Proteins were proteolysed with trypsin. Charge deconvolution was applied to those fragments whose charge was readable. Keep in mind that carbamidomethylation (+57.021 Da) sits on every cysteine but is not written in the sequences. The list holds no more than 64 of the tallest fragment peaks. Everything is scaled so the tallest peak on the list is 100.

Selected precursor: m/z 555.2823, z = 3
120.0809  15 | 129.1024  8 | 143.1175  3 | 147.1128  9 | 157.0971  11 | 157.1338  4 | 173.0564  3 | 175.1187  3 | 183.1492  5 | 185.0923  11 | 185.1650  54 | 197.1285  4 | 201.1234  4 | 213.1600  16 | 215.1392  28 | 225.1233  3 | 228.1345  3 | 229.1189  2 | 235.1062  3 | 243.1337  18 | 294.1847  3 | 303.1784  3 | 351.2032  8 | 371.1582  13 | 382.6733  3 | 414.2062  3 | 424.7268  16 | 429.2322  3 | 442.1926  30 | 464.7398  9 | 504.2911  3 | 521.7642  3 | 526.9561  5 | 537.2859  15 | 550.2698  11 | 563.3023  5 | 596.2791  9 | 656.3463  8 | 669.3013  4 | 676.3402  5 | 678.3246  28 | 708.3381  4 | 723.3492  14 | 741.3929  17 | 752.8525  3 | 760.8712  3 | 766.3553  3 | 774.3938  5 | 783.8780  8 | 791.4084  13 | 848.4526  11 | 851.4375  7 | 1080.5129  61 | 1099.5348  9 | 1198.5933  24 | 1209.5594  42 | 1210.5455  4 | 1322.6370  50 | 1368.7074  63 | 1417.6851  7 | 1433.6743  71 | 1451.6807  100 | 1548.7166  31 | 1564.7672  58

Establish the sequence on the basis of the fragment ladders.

Precursor at m/z 555.2823 and 3+, hence neutral mass 1662.825 Da.

The y ladder begins at 19.018 (water plus a proton) and is read from the C-terminus:
y1 147.1128: +128.0950 = K
y2 294.1847: +147.0719 = F
y3 351.2032: +57.0185 = G
y4 537.2859: +186.0827 = W
y? 723.3492: +186.0633 = possibly W, or A + D, or E + G
y? 851.4375: +128.0883 = K
y? 1080.5129: +229.0754 = possibly D + N
y? 1209.5594: +129.0465 = E
y? 1322.6370: +113.0776 = L/I
y? 1451.6807: +129.0437 = E
y? 1564.7672: +113.0865 = L/I
Step from the final y ion to the whole peptide (MH+): 99.07 = V

What the steps support is VLELE{229.0754}K{186.0633}WGFK; they leave the rest open. L stands for leucine or isoleucine, which have the same mass.

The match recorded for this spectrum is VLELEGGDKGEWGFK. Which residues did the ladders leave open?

GGD accounts for the 229.0754 gap (calc. 229.070).
GE accounts for the 186.0633 gap (calc. 186.064).
Calculated mass 1662.825 Da; observed 1662.825 Da.

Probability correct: 0.99
Annotated peaks:
1451.68	y13
1433.67	y13-H2O
1080.51	y10
1564.77	y14
185.17	a2
1322.64	y12
1209.56	y11
215.14	internal LE-CO
243.13	internal LE
213.16	b2
120.08	imm. F
537.29	y4
723.35	y6
147.11	y1
596.28	y11-H2O^2
129.10	y1-H2O
351.20	y3
851.44	y7
294.18	y2
173.06	internal GD
225.12	internal LE-H2O